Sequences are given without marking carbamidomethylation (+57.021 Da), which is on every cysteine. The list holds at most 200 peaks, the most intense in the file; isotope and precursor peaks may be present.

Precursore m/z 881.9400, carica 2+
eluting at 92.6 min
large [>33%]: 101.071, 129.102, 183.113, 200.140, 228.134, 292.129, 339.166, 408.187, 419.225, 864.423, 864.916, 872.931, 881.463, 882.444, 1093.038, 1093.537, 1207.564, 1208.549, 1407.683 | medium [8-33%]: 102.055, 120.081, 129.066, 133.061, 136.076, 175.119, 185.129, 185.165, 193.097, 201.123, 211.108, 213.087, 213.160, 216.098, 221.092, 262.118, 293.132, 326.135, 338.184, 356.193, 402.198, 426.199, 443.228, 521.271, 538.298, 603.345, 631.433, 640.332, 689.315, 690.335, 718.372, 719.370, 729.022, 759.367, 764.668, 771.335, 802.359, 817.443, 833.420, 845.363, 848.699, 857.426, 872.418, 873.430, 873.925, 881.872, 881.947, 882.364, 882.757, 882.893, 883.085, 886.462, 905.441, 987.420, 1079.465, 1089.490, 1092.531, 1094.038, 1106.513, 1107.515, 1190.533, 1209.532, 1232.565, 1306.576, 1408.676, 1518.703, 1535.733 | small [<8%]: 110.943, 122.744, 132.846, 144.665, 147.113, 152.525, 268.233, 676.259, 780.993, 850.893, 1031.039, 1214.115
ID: QVQSLTCEVDALKGTN
Match probability: 99%
Modified residues: only the fixed ones
Calculated mass: 1761.8567 Da
Intensity explained: 40%
Bonds covered: 10 of 15
Taxon: Homo sapiens
Observed mass: 1761.865 Da
Residues whose order the peaks leave open: Q1-V2, C7-E8, A11-L12, K13-T15
Identified fragments: 101.071: a1, 102.055: immonium E, 133.061: y1, 183.113: internal SL-H2O, 185.129: internal AL, 200.140: a2, 201.123: internal SL, 211.108: b2-NH3, 216.098: y2-H2O, 228.134: b2, 338.184: b3-H2O, 339.166: b3-NH3, 356.193: b3, 402.198: y4-NH3, 419.225: y4, 426.199: b4-NH3, 443.228: b4, 538.298: b5-H2O, 603.345: y6, 640.332: b6-NH3, 718.372: y7, 719.370: y7 13C, 759.367: y14-H2O^2, 817.443: y8, 872.931: p-H2O^2, 873.430: p-H2O^2 13C, 873.925: p-H2O^2 13C2, 1089.490: y10-NH3, 1106.513: y10, 1190.533: y11-NH3, 1207.564: y11, 1407.683: y13, 1408.676: y13 13C, 1518.703: y14-NH3, 1535.733: y14

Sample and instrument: Origin (species): Homo sapiens. Sample conditions: strain: K562; material: nuclear fraction; extract: total protein; method: nanoLC-MS/MS Q Exactive Plus, data-dependent. Fragmentation: HCD.